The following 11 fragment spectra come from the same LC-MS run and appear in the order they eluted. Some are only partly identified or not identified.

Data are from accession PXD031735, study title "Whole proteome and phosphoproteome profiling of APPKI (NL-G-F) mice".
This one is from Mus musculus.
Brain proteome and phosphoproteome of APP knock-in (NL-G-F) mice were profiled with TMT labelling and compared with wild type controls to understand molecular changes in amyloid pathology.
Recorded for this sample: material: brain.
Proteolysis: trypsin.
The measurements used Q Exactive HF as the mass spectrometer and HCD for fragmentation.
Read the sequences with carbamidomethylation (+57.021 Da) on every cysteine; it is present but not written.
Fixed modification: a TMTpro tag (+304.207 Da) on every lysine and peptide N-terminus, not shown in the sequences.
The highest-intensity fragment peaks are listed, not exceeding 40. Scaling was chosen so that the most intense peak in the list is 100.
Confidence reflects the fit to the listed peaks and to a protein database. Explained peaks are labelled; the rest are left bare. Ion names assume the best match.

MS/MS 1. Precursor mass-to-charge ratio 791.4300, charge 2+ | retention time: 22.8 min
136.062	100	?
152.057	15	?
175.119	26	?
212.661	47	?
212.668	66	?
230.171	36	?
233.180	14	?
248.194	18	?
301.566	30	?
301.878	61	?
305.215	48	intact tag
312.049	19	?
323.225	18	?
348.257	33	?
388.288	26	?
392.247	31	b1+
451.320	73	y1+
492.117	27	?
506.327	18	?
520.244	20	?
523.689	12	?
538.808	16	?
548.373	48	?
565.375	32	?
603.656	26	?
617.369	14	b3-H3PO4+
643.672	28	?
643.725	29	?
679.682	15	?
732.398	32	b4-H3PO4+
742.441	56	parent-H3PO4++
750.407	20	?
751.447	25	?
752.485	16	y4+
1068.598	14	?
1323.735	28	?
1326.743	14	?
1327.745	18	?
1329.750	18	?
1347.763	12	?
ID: SRS(ph)DTSLK (confidence 85%); SRSDT(ph)SLK (confidence 5%)
Same sequence; the site is what is uncertain.
Mods: phosphorylation on S3
Intensity explained: 22%
Bonds covered: 3 of 7
Protein match: Fatty acid synthase (Fasn, P19096)

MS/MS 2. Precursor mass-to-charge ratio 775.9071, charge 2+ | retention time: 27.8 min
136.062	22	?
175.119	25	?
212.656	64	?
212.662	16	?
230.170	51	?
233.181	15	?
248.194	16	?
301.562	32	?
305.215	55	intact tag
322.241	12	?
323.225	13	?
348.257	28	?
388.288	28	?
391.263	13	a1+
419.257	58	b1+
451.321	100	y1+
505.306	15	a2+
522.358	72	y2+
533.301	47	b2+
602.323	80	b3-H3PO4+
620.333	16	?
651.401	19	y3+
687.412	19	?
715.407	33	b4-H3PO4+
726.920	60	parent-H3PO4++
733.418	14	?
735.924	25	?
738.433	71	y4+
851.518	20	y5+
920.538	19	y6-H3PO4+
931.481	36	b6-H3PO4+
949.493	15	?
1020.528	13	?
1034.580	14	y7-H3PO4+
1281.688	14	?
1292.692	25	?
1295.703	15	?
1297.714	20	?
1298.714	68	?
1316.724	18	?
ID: NNS(ph)ISEAK (confidence 95%)
Mods: phosphorylation on S3
Intensity explained: 55%
Bonds covered: 7 of 7
Protein match: 1-phosphatidylinositol 4,5-bisphosphate phosphodiesterase beta-3 (Plcb3, P51432)

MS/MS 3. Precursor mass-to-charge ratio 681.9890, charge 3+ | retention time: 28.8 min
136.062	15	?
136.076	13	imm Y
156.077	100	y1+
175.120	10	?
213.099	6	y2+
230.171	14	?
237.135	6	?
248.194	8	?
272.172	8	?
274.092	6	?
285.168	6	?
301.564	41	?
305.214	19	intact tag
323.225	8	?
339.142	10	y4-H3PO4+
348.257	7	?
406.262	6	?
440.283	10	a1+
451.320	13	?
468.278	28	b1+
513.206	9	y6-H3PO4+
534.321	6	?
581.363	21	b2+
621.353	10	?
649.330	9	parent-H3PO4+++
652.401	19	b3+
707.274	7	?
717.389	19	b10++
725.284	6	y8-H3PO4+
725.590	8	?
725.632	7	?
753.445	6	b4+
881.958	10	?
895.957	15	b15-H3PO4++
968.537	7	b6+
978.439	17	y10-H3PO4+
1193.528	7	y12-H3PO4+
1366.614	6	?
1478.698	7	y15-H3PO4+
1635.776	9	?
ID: YLATSQPRPDSSGS(ph)GH (confidence 50%); YLATSQPRPDSS(ph)GSGH (confidence 35%); YLATSQPRPDS(ph)SGSGH (confidence 15%)
Same sequence; the site is what is uncertain.
Protein match: Protein tweety homolog 3 (Ttyh3, Q6P5F7)

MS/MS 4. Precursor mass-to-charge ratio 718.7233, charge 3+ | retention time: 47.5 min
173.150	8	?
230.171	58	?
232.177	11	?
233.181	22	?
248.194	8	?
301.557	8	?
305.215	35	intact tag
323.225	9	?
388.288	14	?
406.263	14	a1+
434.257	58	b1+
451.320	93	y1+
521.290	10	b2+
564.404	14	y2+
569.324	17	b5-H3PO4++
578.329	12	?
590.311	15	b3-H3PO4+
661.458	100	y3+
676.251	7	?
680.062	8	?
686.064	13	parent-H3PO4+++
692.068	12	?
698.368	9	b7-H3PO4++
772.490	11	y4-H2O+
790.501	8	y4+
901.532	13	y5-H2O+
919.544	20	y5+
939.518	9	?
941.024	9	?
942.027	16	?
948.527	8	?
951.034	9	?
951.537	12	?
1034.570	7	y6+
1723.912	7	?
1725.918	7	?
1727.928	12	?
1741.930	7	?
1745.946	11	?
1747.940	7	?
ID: ESS(ph)KDEEPLK (confidence 98%)
Mods: phosphorylation on S3
Intensity explained: 60%
Bonds covered: 8 of 9
Protein match: Microtubule-associated protein 2 (Map2, P20357)

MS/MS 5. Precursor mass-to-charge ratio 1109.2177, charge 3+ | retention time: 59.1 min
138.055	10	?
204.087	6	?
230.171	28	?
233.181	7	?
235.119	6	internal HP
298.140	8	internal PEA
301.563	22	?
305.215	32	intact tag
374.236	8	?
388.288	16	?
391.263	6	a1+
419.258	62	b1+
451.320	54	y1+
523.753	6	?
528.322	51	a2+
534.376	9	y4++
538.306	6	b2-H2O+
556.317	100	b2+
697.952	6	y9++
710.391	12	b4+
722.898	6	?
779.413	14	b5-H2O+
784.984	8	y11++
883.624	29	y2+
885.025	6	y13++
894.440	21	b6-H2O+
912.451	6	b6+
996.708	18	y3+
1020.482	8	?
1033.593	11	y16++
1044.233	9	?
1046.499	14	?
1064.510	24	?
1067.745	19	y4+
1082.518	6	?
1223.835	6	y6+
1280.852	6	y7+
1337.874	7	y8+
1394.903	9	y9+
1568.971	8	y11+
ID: NHPGSDT(ph)S(ph)PEAEASSGGGGVALKK (confidence 75%); NHPGS(ph)DTS(ph)PEAEASSGGGGVALKK (confidence 15%)
Same sequence; the site is what is uncertain.
Protein match: Large neutral amino acids transporter small subunit 2 (Slc7a8, Q9QXW9)

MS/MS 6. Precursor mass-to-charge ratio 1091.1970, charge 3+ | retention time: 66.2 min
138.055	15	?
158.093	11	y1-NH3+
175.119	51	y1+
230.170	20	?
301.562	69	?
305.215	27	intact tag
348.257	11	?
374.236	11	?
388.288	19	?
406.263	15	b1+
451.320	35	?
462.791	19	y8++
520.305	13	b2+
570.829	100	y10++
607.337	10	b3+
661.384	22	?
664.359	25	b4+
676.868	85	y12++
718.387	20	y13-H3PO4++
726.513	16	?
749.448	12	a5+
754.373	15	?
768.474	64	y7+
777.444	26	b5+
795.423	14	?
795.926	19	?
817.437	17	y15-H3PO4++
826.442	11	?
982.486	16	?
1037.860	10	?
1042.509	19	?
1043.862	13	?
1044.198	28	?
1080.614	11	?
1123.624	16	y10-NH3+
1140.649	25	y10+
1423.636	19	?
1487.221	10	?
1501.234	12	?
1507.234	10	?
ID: TNSGISSASGGSTEPTT(ph)PDSERPAQALLR (confidence 50%); TNSGIS(ph)SASGGSTEPTTPDSERPAQALLR (confidence 20%); TNSGISS(ph)ASGGSTEPTTPDSERPAQALLR (confidence 10%)
Same sequence; the site is what is uncertain.

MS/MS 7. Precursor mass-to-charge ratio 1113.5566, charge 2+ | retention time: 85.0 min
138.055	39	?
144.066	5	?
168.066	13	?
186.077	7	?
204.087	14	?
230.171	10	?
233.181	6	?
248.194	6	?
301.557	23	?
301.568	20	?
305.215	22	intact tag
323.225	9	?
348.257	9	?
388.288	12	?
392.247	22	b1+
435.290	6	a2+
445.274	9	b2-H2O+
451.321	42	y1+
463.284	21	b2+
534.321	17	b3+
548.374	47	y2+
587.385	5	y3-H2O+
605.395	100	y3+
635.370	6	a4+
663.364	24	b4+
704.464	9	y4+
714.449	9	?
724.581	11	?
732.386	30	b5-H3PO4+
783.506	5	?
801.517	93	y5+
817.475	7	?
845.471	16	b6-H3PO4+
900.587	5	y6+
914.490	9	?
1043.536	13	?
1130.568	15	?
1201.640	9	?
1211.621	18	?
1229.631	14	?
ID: SAAES(ph)ISES(ph)VPVGPK (confidence 45%); SAAES(ph)IS(ph)ESVPVGPK (confidence 45%); SAAESIS(ph)ES(ph)VPVGPK (confidence 5%)
Same sequence; the site is what is uncertain.
Protein match: Ubiquitin carboxyl-terminal hydrolase 5 (Usp5, P56399)

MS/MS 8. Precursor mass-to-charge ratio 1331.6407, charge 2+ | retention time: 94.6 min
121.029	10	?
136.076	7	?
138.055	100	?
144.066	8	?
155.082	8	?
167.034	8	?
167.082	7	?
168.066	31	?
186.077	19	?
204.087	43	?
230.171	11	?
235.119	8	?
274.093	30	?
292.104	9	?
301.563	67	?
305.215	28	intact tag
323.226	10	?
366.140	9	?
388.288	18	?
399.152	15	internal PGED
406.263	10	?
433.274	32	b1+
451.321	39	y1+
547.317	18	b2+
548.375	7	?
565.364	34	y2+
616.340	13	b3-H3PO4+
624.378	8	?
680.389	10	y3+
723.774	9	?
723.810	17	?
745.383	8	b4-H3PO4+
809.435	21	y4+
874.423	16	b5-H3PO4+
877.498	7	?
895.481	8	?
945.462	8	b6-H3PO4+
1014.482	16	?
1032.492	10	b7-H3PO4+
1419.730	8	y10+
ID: QNS(ph)EEASLPGEDIVEDNK (confidence 99%)
Mods: phosphorylation on S3
Intensity explained: 35%
Bonds covered: 7 of 17
Protein match: Potassium voltage-gated channel subfamily KQT member 2 (Kcnq2, Q9Z351)

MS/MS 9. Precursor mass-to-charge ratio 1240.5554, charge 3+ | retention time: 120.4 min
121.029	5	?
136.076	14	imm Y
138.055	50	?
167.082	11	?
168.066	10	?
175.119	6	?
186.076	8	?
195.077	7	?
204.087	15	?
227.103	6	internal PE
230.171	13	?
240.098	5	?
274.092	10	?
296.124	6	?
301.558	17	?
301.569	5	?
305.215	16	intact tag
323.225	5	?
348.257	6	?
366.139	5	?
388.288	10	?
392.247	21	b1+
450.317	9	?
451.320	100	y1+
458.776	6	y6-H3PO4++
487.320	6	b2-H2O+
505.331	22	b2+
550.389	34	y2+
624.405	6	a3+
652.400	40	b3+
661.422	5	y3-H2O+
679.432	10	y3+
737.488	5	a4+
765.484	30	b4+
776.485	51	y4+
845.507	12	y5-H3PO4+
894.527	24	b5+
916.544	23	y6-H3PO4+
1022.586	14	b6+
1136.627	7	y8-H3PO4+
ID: SLFLEQS(ph)SAGQYTNSDEEDGYAS(ph)PEVK (confidence 45%); SLFLEQSS(ph)AGQYTNSDEEDGYAS(ph)PEVK (confidence 35%); SLFLEQSSAGQYTNS(ph)DEEDGYAS(ph)PEVK (confidence 10%); SLFLEQSSAGQYT(ph)NSDEEDGYAS(ph)PEVK (confidence 5%)
Same sequence; the site is what is uncertain.
Protein match: RIMS-binding protein 2 (Rimbp2, Q80U40)

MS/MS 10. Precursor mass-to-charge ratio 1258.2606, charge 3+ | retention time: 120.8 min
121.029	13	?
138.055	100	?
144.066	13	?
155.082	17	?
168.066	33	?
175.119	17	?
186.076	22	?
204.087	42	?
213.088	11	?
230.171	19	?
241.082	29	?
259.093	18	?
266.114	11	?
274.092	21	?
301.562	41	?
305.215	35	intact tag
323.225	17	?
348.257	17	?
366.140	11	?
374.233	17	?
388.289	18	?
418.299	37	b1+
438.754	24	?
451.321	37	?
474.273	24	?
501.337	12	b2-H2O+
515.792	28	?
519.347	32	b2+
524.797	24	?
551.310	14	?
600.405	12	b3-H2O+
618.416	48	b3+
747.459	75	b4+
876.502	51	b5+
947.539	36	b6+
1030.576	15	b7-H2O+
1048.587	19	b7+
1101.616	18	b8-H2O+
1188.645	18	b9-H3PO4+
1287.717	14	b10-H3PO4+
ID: LTVEEATAS(ph)VSEGGGLQGITM(ox)KDSDEEEEG (confidence 60%); LTVEEATASVSEGGGLQGITM(ox)KDS(ph)DEEEEG (confidence 10%); LTVEEATASVS(ph)EGGGLQGITM(ox)KDSDEEEEG (confidence 10%); LTVEEATASVSEGGGLQGIT(ph)M(ox)KDSDEEEEG (confidence 5%)
Same sequence; the site is what is uncertain.
Protein match: Calcium-dependent secretion activator 2 (Cadps2, Q8BYR5)

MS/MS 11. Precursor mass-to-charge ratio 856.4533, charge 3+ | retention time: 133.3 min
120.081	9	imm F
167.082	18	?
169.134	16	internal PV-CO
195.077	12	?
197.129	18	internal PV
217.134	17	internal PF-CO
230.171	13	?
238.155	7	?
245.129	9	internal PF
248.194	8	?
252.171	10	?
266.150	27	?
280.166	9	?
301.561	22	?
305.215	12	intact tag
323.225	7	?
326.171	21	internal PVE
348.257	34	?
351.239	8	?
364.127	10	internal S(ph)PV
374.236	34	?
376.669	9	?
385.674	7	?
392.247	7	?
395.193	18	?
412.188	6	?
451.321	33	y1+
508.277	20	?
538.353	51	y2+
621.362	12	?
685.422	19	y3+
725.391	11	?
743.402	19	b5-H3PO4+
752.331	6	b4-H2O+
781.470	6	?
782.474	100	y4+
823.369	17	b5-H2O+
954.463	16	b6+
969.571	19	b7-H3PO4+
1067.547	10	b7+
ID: S(ph)PNSAILLS(ph)PVEIPFSK (confidence 80%); SPNS(ph)AILLS(ph)PVEIPFSK (confidence 5%)
Same sequence; the site is what is uncertain.
Protein match: Syntabulin (Sybu, Q8BHS8)